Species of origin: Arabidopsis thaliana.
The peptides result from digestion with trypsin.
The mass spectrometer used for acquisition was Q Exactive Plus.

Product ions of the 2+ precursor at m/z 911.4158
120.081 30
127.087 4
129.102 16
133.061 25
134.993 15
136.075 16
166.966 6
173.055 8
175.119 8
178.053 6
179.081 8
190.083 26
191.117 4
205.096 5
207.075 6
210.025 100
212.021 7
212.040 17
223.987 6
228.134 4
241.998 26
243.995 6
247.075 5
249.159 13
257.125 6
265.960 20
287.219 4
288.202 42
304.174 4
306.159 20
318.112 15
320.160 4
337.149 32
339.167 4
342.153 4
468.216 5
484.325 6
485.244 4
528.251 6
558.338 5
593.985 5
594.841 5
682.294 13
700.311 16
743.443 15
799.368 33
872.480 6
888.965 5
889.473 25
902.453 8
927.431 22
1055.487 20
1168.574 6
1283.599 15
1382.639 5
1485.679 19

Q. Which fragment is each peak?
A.
133.061 → y1+
190.083 → y2+
337.149 → y3+
205.096 → b2+
342.153 → b3+
700.311 → b7+
799.368 → b8+
927.431 → b9+
1055.487 → b10+
528.251 → b10++
1168.574 → b11+
1283.599 → b12+
1485.679 → b14+
173.055 → y2-NH3+
682.294 → b7-H2O+
318.112 → int. DMA
120.081 → immonium F

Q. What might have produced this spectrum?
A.
1. GFHGDSVVQQIDMAFGN (prob. 99%)

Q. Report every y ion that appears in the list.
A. y1, y2 and y3.

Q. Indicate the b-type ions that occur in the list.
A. b2, b3, b7, b8, b9, b10, b11, b12 and b14.

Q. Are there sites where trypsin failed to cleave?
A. No site was missed.